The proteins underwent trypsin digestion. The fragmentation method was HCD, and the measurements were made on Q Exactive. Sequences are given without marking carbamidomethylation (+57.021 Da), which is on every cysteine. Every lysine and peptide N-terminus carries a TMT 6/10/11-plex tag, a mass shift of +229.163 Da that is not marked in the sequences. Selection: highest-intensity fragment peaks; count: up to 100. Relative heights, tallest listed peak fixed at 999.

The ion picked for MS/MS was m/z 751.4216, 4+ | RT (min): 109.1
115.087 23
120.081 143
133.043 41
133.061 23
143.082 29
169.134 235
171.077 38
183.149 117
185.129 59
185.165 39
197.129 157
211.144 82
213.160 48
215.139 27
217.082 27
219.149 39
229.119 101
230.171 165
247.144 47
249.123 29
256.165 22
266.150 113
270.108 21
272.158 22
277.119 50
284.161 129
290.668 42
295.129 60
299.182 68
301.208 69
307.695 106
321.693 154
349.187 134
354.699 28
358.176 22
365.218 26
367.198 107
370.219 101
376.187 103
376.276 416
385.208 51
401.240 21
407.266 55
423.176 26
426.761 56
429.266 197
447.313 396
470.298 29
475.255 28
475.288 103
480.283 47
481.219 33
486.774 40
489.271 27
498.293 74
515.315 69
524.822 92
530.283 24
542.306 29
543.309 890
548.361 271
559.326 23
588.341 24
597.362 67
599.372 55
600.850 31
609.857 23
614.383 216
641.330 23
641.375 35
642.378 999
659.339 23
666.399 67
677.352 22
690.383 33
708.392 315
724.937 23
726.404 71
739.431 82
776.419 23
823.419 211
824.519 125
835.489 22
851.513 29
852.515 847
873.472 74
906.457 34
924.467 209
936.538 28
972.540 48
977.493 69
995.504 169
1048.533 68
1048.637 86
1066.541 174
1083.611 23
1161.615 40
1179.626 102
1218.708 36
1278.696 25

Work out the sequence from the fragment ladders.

Neutral mass 3001.657 Da (precursor m/z 751.4216, 4+).

The y ions, taken from the C-terminus, build up from water plus a proton (19.018):
y1 376.276: +357.258 = K(+229.16)
y2 447.313: +71.037 = A
y3 548.361: +101.048 = T
y4 708.392: +160.031 = C(+57.02)
y5 823.419: +115.027 = D
y6 924.467: +101.048 = T
y7 995.504: +71.037 = A
y8 1066.541: +71.037 = A
y9 1179.626: +113.085 = L/I
y10 1278.696: +99.070 = V
Whole peptide (MH+) minus the last y ion: 1723.97 = residues left unassigned

b ladder, read from the N-terminal end, beginning with a proton (1.007):
b1 301.208: +300.201 = A with the terminal +229.16
b2 429.266: +128.058 = Q
b3 543.309: +114.043 = N
b4 642.378: +99.069 = V
b5 739.431: +97.053 = P
b6 852.515: +113.084 = L/I
b8 1048.637: +196.122 = a gap that could be P + V

Given the precursor mass, the b ion at 1048.637 and the y ion at 1278.696 break bonds that are 676.34 apart: residues left unassigned

These steps get as far as AQNVPL[gap 196.122][gap 676.34]VLAATDCTAK, leaving the gaps open. L = Leu or Ile.

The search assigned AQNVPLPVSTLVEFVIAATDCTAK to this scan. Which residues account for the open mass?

Gap 196.122 -> PV (196.121)
Gap 676.34 -> STLVEF (676.343)
The whole peptide comes to 3001.656 Da, against 3001.657 measured.

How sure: 0.99
Interpreted peaks:
b4	642.378
b3	543.309
b6	852.515
y1	376.276
y2	447.313
y4	708.392
y3	548.361
int(VP-28)	169.134
a4	614.383
y5	823.419
y6	924.467
b2	429.266
y8	1066.541
y7	995.504
cleaved tag	230.171
int(VP)	197.129
immonium F	120.081
int(PVS)	284.161
a6	824.519
int(PL-28)	183.149
int(PVS-18)	266.150
int(VEF)	376.187
y9	1179.626
int(VE)	229.119
b8	1048.637
b5	739.431
int(PL)	211.144
int(PVSTL)	498.293
y7-18	977.493
a3	515.315
b1	301.208
y8-18	1048.533
int(PVSTLV)	597.362
int(IA)	185.129
int(VPLP)	407.266
int(PVST)	385.208
int(EF)	277.119
int(LV)	213.160
int(FV)	247.144
immonium C(cam)	133.043
y9-18	1161.615
int(FV-28)	219.149
int(LV-28)	185.165
b10-18	1218.708
y6-18	906.457
y4-18	690.383
int(AA)	143.082
int(EF-28)	249.123
int(VEFV)	475.255
y4^2	354.699
int(LVEF)	489.271
int(TL)	215.139
int(TD)	217.082
y10	1278.696
int(AA-28)	115.087
b6-17	835.489
int(IAA)	256.165
int(VEF-18)	358.176
int(VSTL)	401.240